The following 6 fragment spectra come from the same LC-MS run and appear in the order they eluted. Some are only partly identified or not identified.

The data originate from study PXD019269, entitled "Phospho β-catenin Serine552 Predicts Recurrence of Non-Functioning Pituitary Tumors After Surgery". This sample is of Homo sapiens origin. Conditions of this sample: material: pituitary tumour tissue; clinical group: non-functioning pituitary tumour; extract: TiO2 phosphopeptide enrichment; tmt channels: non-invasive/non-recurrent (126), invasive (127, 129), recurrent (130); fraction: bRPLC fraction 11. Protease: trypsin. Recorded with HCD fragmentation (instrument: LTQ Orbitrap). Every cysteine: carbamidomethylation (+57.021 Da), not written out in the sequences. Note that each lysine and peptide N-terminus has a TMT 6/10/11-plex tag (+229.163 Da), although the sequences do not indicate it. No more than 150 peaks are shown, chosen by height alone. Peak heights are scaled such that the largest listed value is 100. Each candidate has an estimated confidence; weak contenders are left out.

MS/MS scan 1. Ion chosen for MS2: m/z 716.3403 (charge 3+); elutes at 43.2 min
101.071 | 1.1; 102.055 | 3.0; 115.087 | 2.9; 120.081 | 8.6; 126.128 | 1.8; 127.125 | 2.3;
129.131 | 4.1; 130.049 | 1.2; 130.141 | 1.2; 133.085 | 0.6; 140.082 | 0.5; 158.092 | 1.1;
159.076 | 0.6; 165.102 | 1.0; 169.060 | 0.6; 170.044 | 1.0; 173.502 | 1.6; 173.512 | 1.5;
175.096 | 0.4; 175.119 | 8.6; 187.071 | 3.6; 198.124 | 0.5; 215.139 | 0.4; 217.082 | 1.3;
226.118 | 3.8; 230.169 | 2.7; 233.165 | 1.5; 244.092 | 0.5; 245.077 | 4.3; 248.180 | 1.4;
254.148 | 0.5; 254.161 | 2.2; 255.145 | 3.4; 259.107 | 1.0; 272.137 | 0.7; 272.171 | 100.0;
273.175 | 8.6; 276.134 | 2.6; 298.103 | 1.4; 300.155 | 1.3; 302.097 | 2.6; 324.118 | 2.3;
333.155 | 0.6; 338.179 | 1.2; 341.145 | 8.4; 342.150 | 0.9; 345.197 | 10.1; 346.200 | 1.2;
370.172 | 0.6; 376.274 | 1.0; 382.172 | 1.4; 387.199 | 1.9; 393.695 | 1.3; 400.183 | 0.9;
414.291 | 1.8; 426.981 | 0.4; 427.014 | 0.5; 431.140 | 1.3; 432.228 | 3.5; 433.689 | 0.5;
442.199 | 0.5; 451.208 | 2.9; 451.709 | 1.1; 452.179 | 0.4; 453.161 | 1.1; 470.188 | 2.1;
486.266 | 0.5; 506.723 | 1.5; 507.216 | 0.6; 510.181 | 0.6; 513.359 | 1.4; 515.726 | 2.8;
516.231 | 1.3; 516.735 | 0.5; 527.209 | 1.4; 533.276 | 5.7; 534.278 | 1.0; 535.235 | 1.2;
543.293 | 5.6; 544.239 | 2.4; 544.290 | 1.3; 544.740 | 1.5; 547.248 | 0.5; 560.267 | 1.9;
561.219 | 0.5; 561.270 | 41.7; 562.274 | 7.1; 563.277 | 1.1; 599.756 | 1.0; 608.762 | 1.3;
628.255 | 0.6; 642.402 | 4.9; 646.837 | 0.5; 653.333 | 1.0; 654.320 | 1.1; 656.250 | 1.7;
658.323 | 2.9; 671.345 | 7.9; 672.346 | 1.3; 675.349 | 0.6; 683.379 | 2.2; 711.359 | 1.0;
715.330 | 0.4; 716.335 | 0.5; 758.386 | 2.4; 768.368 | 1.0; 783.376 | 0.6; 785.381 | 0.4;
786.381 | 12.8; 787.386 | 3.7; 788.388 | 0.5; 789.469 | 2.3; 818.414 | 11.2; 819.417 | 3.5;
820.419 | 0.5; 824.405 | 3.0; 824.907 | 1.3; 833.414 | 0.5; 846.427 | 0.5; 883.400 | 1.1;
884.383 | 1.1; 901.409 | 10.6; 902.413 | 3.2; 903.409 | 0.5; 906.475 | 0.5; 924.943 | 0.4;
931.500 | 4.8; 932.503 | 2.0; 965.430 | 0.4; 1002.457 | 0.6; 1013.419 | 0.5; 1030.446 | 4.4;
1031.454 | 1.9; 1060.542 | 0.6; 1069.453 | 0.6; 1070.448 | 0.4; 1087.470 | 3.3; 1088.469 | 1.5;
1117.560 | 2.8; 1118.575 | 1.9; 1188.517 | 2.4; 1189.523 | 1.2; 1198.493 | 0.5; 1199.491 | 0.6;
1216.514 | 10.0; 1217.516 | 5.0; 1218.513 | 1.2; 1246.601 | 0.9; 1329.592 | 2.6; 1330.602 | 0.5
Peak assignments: 272.171 [y2]; 561.270 [b3]; 786.381 [b5]; 818.414 [y7]; 901.409 [b6]; 345.197 [b1]; 1216.514 [b9]; 175.119 [y1]; 273.175 [y2 13C]; 120.081 [immonium F]; 341.145 [int PQD]; 671.345 [y6]; 562.274 [b3 13C]; 533.276 [a3]; 543.293 [y5]; 1217.516 [b9 13C]; 931.500 [y8]; 1030.446 [b7]; 245.077 [int DE]; 129.131 [tag reporter]; 226.118 [int PQ]; 787.386 [b5 13C]; 187.071 [int EG]; 819.417 [y7 13C]; 432.228 [b2]; 255.145 [y2-NH3]; 1087.470 [b8]; 902.413 [b6 13C]; 102.055 [immonium E]; 658.323 [b4]; 1117.560 [y10]; 230.169 [whole tag]; 302.097 [int DEG]; 1329.592 [b10]; 276.134 [int FQ]; 758.386 [a5]; 1188.517 [a9]; 544.239 [b3-NH3]; 127.125 [tag reporter]; 254.161 [y2-H2O]; 470.188 [int EPQD]; 932.503 [y8 13C]; 1031.454 [b7 13C]; 387.199 [y3]; 126.128 [tag reporter]; 656.250 [int PQDEGE]; 1088.469 [b8 13C]; 527.209 [int PQDEG]; 217.082 [int SE]; 300.155 [int GEL]; 431.140 [int DEGE]; 672.346 [y6 13C]; 346.200 [b1 13C]; 130.141 [tag reporter]; 1218.513 [b9 13C2]; 1189.523 [a9 13C]; 654.320 [y6-NH3]; 101.071 [immonium Q]; 563.277 [b3 13C2]; 158.092 [y1-NH3]; 883.400 [b6-H2O]; 884.383 [b6-NH3]; 768.368 [b5-H2O]; 653.333 [y6-H2O]; 534.278 [a3 13C]; 400.183 [int QGVD]; 1246.601 [y11]; 342.150 [int PQD 13C]; 370.172 [y3-NH3]; 1002.457 [a7]; 1060.542 [y9]; 333.155 [int FQG]; 159.076 [int EG-CO]; 169.060 [int EG-H2O]; 1069.453 [b8-H2O]; 1199.491 [b9-NH3]; 1198.493 [b9-H2O]; 788.388 [b5 13C2]; 198.124 [int PQ-CO]; 820.419 [y7 13C2]; 716.335 [prec^3]; 486.266 [y4]; 244.092 [int QD]; 1013.419 [b7-NH3]; 1330.602 [b10 13C]; 903.409 [b6 13C2]; 1070.448 [b8-H2O 13C]
Possible peptides:
  N[+0.9840]SEPQDEGELFQGVDPR (0.99)
Theoretical neutral mass: 2146.0017 Da | Bond coverage: 16 of 16 | Protein: Neurosecretory protein VGF (VGF, O15240) | Position in protein: 64-80 | Residues whose order the peaks leave open: none

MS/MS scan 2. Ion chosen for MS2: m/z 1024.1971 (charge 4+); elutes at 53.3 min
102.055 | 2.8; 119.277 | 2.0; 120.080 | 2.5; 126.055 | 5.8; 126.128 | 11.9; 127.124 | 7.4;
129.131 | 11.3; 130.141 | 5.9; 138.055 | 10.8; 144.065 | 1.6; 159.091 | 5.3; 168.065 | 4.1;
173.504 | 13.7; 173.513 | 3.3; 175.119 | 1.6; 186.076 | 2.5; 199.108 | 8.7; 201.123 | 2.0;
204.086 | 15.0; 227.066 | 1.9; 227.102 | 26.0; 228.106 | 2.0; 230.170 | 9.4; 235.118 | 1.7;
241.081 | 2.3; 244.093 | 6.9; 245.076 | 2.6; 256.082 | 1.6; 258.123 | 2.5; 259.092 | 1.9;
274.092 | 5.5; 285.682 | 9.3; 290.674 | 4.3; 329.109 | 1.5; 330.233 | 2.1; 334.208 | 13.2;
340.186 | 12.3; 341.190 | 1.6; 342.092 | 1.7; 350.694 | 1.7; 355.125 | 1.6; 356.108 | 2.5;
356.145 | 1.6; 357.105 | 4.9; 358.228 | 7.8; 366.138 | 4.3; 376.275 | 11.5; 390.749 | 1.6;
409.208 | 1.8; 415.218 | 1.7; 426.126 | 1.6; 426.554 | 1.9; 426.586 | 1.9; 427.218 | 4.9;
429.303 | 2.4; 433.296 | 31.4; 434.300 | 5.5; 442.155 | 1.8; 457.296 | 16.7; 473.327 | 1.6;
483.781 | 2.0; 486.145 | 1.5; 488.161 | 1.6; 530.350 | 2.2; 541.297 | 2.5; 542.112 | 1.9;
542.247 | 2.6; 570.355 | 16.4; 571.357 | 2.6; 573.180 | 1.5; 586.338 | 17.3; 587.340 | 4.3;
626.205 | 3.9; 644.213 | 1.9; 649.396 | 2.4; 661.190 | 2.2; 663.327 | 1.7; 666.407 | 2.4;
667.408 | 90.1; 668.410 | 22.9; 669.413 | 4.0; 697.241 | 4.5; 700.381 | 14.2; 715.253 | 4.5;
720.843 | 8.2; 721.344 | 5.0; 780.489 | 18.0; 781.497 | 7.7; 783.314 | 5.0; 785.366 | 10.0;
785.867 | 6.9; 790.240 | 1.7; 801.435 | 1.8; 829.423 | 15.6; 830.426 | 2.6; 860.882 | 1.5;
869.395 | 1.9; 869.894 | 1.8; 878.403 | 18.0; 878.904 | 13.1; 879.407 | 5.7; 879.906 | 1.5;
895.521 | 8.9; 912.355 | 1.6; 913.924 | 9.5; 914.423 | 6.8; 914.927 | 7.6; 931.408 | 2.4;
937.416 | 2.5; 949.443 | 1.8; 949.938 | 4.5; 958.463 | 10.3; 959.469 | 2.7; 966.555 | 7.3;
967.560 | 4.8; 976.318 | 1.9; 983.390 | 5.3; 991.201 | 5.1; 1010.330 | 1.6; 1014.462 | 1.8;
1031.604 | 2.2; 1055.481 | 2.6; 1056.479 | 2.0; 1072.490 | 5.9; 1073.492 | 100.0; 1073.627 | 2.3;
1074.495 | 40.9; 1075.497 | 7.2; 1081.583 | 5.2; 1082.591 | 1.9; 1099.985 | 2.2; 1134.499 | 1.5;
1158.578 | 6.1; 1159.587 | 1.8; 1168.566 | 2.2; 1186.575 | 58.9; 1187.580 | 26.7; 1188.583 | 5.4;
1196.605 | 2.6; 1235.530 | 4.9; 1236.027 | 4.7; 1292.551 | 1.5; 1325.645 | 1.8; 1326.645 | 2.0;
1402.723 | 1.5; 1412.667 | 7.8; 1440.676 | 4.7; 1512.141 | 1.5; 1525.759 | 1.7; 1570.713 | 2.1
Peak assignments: 1073.492 [b8]; 667.408 [y4]; 1186.575 [b9]; 1074.495 [b8 13C]; 433.296 [y2]; 1187.580 [b9 13C]; 227.102 [int PE]; 668.410 [y4 13C]; 780.489 [y5]; 878.403 [y13^2]; 586.338 [b4]; 457.296 [b3]; 570.355 [y3]; 829.423 [b6]; 700.381 [b5]; 334.208 [y4^2]; 878.904 [y13^2 13C]; 340.186 [int LPE]; 126.128 [tag reporter]; 376.275 [y1]; 129.131 [tag reporter]; 958.463 [b7]; 785.366 [y12^2]; 913.924 [y14^2]; 230.170 [whole tag]; 285.682 [y3^2]; 895.521 [y6]; 199.108 [int PE-CO]; 720.843 [y11^2]; 358.228 [b2]; 1412.667 [b11]; 781.497 [y5 13C]; 914.927 [y14^2 13C2]; 127.124 [tag reporter]; 966.555 [y7]; 1075.497 [b8 13C2]; 244.093 [int EN]; 785.867 [y12^2 13C]; 914.423 [y14^2 13C]; 1158.578 [a9]; 130.141 [tag reporter]; 879.407 [y13^2 13C2]; 434.300 [y2 13C]; 1188.583 [b9 13C2]; 159.091 [immonium W]; 1081.583 [y8]; 721.344 [y11^2 13C]; 1235.530 [y21-H3PO4^2]; 967.560 [y7 13C]; 1236.027 [y21-H3PO4^2 13C]; 1440.676 [y11]; 949.938 [y15^2 13C]; 587.340 [b4 13C]; 669.413 [y4 13C2]; 102.055 [immonium E]; 959.469 [b7 13C]; 830.426 [b6 13C]; 571.357 [y3 13C]; 1196.605 [y9]; 245.076 [int ED]; 1055.481 [b8-H2O]; 258.123 [int AW]; 541.297 [y8^2]; 429.303 [a3]; 649.396 [y4-H2O]; 241.081 [int EE-H2O]; 1099.985 [y18^2]; 1168.566 [b9-H2O]; 330.233 [a2]; 1056.479 [b8-H2O 13C]; 1326.645 [y10 13C]; 228.106 [int PE 13C]; 483.781 [y7^2]; 1082.591 [y8 13C]; 259.092 [int EE]; 227.066 [int ED-H2O]; 869.395 [y13-H2O^2]; 869.894 [y13-H2O^2 13C]; 949.443 [y15^2]; 1325.645 [y10]; 1159.587 [a9 13C]; 1525.759 [b12]; 663.327 [y10^2]; 235.118 [int PH]; 390.749 [y5^2]; 488.161 [int NEED]; 341.190 [int LPE 13C]; 1134.499 [y19-H2O^2]; 879.906 [y13^2 13C3]
Possible peptides:
  GAVENEEDLPELS[+79.9663]DSGDEAAWEDEDDADLPHGK picked at isotope +1 (0.50)
  GAVENEEDLPELSDS[+79.9663]GDEAAWEDEDDADLPHGK picked at isotope +1 (0.45)
Too few site-determining ions to place the modification firmly.
Protein: Protein arginine N-methyltransferase 3 (PRMT3, O60678) | Position in protein: 13-45

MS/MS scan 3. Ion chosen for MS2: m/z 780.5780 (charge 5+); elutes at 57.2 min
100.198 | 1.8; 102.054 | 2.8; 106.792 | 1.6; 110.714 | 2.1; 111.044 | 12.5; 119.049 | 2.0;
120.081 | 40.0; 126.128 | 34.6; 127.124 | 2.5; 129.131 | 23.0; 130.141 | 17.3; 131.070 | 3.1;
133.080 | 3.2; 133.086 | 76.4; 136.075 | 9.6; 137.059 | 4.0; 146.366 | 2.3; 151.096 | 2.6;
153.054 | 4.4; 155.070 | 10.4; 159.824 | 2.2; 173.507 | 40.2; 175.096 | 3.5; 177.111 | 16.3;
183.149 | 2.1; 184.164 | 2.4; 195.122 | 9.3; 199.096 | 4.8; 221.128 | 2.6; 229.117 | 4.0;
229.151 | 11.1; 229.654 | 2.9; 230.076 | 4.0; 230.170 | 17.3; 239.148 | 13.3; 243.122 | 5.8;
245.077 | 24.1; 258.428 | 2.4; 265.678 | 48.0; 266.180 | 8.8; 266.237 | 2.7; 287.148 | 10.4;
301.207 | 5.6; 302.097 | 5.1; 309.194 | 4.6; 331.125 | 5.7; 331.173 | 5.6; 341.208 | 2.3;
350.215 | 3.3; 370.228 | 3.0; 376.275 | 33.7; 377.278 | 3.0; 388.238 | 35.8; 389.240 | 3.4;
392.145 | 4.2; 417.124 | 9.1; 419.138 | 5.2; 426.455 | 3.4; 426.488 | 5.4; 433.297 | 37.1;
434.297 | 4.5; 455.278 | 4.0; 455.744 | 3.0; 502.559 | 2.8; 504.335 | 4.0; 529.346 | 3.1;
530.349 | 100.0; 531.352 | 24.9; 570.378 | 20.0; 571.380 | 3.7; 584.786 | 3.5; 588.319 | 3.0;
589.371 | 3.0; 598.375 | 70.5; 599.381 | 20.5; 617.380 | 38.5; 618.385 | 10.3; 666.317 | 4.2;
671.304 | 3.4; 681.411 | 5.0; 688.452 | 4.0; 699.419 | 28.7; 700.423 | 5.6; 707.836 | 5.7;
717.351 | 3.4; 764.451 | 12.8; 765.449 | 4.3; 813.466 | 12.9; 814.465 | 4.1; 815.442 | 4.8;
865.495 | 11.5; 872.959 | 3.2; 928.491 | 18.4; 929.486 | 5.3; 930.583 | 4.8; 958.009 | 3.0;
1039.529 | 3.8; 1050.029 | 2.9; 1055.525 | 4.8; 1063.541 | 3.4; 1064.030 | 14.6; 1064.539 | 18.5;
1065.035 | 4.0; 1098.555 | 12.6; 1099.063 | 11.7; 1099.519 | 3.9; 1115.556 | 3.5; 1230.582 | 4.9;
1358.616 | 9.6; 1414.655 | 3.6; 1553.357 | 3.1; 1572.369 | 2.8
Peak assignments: 530.349 [y3]; 598.375 [b4]; 265.678 [y3^2]; 120.081 [immonium F]; 617.380 [y4]; 433.297 [y2]; 388.238 [b2]; 126.128 [tag reporter]; 376.275 [y1]; 699.419 [b5]; 531.352 [y3 13C]; 245.077 [int ED]; 129.131 [tag reporter]; 599.381 [b4 13C]; 570.378 [a4]; 928.491 [b7]; 130.141 [tag reporter]; 230.170 [whole tag]; 813.466 [b6]; 764.451 [y5]; 1098.555 [y16-H3PO4^2]; 1099.063 [y16-H3PO4^2 13C]; 865.495 [y6]; 618.385 [y4 13C]; 136.075 [immonium Y]; 1358.616 [b11]; 417.124 [int DGED]; 266.180 [y3^2 13C]; 331.125 [int TND]; 301.207 [b1]; 700.423 [b5 13C]; 302.097 [int DGE]; 681.411 [b5-H2O]; 815.442 [y10^2]; 309.194 [y4^2]; 434.297 [y2 13C]; 765.449 [y5 13C]; 392.145 [int DEF]; 814.465 [b6 13C]; 229.117 [int LD]; 230.076 [int ND]; 571.380 [a4 13C]; 389.240 [b2 13C]; 872.959 [y11^2]; 588.319 [int DKD]; 377.278 [y1 13C]; 370.228 [b2-H2O]; 958.009 [y13^2]; 1050.029 [y15-H3PO4^2]; 102.054 [immonium E]; 127.124 [tag reporter]
Possible peptides:
  ASPITNDGEDEFVPS[+79.9663]DGLDKDEYTFSPGK picked at isotope +1 (0.99)
Theoretical neutral mass: 3896.8490 Da | Bond coverage: 16 of 28 | Protein: DNA topoisomerase 2-beta (TOP2B, Q02880) | Position in protein: 1399-1427 | Residues whose order the peaks leave open: P3-I4, G8-E11, F12-D16, G17-L18, K20-Y23

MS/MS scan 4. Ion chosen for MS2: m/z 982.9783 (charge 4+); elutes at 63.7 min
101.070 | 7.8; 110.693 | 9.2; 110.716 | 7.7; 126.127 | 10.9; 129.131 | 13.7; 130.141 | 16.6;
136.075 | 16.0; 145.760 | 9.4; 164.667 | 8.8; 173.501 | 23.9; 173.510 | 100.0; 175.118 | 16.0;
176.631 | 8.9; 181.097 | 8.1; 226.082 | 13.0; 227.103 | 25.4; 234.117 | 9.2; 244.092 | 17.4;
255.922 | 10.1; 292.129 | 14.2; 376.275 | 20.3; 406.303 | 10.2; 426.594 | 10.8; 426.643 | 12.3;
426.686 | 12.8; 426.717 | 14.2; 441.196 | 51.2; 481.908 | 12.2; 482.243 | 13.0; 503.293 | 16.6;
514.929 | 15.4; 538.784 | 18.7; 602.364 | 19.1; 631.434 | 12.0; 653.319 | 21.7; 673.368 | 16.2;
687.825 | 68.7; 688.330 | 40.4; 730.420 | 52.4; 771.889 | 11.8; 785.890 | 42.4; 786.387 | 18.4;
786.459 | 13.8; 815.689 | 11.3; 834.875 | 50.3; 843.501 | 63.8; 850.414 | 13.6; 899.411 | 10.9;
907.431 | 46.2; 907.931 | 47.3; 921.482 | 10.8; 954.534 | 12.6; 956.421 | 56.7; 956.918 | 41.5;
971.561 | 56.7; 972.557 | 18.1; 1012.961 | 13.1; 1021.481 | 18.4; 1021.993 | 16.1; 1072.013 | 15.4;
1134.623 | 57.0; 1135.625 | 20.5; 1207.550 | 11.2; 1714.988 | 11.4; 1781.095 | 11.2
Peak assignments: 687.825 [b10-H3PO4^2]; 843.501 [y7]; 1134.623 [y9]; 956.421 [b14^2]; 971.561 [y8]; 730.420 [y6]; 441.196 [int PEVD]; 834.875 [b12^2]; 907.931 [b14-H3PO4^2 13C]; 907.431 [b14-H3PO4^2]; 785.890 [b12-H3PO4^2]; 956.918 [b14^2 13C]; 688.330 [b10-H3PO4^2 13C]; 227.103 [int PE]; 653.319 [b9^2]; 1135.625 [y9 13C]; 602.364 [y5]; 538.784 [b6^2]; 786.387 [b12-H3PO4^2 13C]; 1021.481 [b16-H3PO4^2]; 972.557 [y8 13C]; 244.092 [int QD]; 503.293 [y4]; 130.141 [tag reporter]; 136.075 [immonium Y]; 175.118 [y1]; 1072.013 [b17-H3PO4^2]; 292.129 [int YQ]; 129.131 [tag reporter]; 1012.961 [b15^2]; 954.534 [y8-NH3]; 126.127 [tag reporter]; 101.070 [immonium Q]
Possible peptides:
  KGSDDDGGDS[+79.9663]PVQDIDTPEVDLYQLQVNTLR picked at isotope +1 (0.98)
Theoretical neutral mass: 3926.8828 Da | Bond coverage: 12 of 30 | Protein: Histone deacetylase complex subunit SAP30 (SAP30, O75446) | Position in protein: 129-159 | Residues whose order the peaks leave open: K1-D6, G7-D9, S10-V12, Q13-D14, D16-L22, N28-L30

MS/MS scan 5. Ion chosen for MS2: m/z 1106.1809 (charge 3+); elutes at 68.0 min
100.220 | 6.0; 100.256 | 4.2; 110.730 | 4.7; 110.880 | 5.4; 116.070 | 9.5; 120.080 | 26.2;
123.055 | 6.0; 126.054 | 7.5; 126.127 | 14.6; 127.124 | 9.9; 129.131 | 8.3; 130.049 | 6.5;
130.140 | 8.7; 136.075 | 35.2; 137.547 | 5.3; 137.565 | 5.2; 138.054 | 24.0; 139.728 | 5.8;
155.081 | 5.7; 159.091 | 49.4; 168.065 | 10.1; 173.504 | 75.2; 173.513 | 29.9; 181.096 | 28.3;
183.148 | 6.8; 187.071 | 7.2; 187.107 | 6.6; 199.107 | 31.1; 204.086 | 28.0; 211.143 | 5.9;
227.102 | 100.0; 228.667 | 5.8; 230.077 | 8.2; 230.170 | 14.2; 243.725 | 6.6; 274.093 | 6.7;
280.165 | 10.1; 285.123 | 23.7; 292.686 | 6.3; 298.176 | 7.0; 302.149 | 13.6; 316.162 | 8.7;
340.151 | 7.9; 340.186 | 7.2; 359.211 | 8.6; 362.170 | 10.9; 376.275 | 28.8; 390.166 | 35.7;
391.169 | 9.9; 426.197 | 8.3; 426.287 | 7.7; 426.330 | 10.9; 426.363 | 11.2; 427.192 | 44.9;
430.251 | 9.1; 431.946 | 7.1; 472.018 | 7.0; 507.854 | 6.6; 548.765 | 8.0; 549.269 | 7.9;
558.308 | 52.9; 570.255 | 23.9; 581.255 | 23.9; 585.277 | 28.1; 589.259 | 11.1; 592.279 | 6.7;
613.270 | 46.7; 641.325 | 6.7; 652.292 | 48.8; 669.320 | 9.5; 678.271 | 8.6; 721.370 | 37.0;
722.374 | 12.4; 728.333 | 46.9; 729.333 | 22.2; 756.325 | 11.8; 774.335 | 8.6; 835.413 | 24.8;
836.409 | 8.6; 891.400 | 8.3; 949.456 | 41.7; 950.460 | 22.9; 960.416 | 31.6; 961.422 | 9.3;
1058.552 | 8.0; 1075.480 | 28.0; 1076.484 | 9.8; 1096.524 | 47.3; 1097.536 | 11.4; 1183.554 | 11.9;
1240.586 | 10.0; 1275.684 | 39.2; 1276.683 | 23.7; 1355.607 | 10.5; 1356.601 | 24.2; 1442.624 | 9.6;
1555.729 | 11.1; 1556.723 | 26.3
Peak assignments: 558.308 [b3]; 159.091 [immonium W]; 1096.524 [b7]; 728.333 [y7]; 613.270 [y6-H2O]; 427.192 [int PGSGQ]; 949.456 [b6]; 721.370 [b4]; 390.166 [int PEY]; 136.075 [immonium Y]; 960.416 [y9-H2O]; 1075.480 [y10]; 120.080 [immonium F]; 835.413 [b5]; 950.460 [b6 13C]; 729.333 [y7 13C]; 126.127 [tag reporter]; 230.170 [whole tag]; 302.149 [y2]; 722.374 [b4 13C]; 1183.554 [b8]; 1097.536 [b7 13C]; 589.259 [int PSYPGS]; 1555.729 [b12]; 362.170 [int YPT]; 1355.607 [b10]; 280.165 [int SLP-H2O]; 1240.586 [b9]; 127.124 [tag reporter]; 391.169 [int PEY 13C]; 1076.484 [y10 13C]; 1442.624 [b11]; 116.070 [y1]; 961.422 [y9-H2O 13C]; 430.251 [b2]; 130.140 [tag reporter]; 359.211 [b1]; 129.131 [tag reporter]; 891.400 [y8]; 340.186 [int LPE]; 298.176 [int SLP]
Possible peptides:
  EAQYNNFSGN[+0.9840]SLPEYPTVPSYPGSGQWP (0.98)
Theoretical neutral mass: 3315.5199 Da | Bond coverage: 17 of 27 | Protein: Secretory carrier-associated membrane protein 4 (SCAMP4, Q969E2) | Position in protein: 202-229 | Residues whose order the peaks leave open: P13-V18, P19-S20, P22-Q26

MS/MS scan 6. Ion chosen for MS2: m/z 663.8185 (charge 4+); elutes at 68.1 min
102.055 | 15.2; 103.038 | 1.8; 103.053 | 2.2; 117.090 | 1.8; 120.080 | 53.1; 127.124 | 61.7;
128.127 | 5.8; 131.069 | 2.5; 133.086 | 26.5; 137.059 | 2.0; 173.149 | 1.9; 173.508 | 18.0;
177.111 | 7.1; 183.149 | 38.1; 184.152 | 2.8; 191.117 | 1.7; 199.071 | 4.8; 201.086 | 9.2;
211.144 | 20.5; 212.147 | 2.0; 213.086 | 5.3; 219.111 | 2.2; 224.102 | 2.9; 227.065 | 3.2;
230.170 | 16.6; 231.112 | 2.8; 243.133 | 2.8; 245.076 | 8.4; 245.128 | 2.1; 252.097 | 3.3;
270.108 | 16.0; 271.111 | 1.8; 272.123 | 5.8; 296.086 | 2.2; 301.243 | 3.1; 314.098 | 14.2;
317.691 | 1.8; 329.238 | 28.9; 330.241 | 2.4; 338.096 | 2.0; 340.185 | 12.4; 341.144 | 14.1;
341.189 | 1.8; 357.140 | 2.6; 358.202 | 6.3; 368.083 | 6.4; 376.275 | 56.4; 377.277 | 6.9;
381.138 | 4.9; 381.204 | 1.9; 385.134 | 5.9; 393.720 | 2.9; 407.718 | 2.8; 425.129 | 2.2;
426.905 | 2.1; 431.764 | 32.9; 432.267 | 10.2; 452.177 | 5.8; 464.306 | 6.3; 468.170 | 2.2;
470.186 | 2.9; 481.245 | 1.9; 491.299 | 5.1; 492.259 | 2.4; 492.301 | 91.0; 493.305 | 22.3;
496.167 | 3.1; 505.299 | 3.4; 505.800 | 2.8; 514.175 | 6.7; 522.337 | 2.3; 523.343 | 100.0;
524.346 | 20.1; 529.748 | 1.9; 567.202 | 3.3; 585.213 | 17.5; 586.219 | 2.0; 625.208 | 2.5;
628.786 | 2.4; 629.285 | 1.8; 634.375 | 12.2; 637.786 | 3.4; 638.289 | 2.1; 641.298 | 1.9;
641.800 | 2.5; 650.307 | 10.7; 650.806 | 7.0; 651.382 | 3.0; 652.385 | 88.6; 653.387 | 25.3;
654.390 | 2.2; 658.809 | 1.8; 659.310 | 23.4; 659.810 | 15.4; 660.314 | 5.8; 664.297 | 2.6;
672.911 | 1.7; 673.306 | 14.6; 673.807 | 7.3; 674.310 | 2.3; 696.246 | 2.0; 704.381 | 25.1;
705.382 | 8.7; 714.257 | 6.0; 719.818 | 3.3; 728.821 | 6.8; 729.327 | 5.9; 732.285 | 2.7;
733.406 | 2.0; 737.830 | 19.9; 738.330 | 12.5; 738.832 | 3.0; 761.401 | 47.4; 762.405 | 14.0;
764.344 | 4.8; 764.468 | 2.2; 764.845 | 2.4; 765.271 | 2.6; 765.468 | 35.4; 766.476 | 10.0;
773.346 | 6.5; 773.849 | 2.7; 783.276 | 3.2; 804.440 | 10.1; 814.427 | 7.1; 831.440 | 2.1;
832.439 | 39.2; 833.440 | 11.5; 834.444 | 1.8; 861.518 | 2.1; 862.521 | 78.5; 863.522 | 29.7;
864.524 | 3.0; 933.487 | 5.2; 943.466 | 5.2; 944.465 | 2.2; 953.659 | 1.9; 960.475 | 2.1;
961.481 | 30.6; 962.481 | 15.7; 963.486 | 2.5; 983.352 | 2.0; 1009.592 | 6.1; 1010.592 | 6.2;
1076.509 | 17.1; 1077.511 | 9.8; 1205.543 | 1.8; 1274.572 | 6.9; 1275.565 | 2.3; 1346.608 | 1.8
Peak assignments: 523.343 [y2]; 492.301 [b2]; 652.385 [y3]; 862.521 [y5]; 127.124 [tag reporter]; 376.275 [y1]; 120.080 [immonium F]; 761.401 [b5]; 832.439 [b6]; 183.149 [int PL-CO]; 765.468 [y4]; 431.764 [y5^2]; 961.481 [b7]; 863.522 [y5 13C]; 329.238 [b1]; 653.387 [y3 13C]; 704.381 [b4]; 659.310 [prec-H2O^4]; 493.305 [b2 13C]; 211.144 [int PL]; 524.346 [y2 13C]; 585.213 [int PN[+0.9840]GAED]; 1076.509 [b8]; 230.170 [whole tag]; 270.108 [int PN[+0.9840]G]; 962.481 [b7 13C]; 102.055 [immonium E]; 341.144 [int PN[+0.9840]GA]; 762.405 [b5 13C]; 340.185 [int PLE]; 634.375 [y3-H2O]; 833.440 [b6 13C]; 432.267 [y5^2 13C]; 804.440 [a6]; 766.476 [y4 13C]; 1077.511 [b8 13C]; 201.086 [int AE]; 705.382 [b4 13C]; 245.076 [int ED]; 814.427 [b6-H2O]; 377.277 [y1 13C]; 1274.572 [b10-H3PO4]; 368.083 [int ES[+79.9663]A]; 464.306 [a2]; 1010.592 [y6 13C]; 1009.592 [y6]; 272.123 [int AEA]; 128.127 [tag reporter]; 213.086 [int PN[+0.9840]]; 943.466 [b7-H2O]; 933.487 [a7]; 505.299 [y6^2]; 227.065 [int ED-H2O]; 301.243 [a1]; 864.524 [y5 13C2]; 470.186 [int PN[+0.9840]GAE]; 243.133 [int LE]; 184.152 [int PL-CO 13C]; 505.800 [y6^2 13C]; 963.486 [b7 13C2]; 330.241 [b1 13C]; 1275.565 [b10-H3PO4 13C]; 944.465 [b7-H2O 13C]; 654.390 [y3 13C2]; 219.111 [int AF]; 245.128 [int FP]; 733.406 [a5]; 212.147 [int PL 13C]; 586.219 [int PN[+0.9840]GAED 13C]; 317.691 [y3-H2O^2]; 834.444 [b6 13C2]; 341.189 [int PLE 13C]; 1205.543 [b9]; 271.111 [int PN[+0.9840]G 13C]; 191.117 [int AF-CO]
Possible peptides:
  VYPN[+0.9840]GAEDES[+79.9663]AEAFPLEFK (0.90)
Theoretical neutral mass: 2651.2450 Da | Bond coverage: 14 of 18 | Protein: Pro-opiomelanocortin (POMC, P01189) | Position in protein: 159-177 | Residues whose order the peaks leave open: P3-N4, S10-A13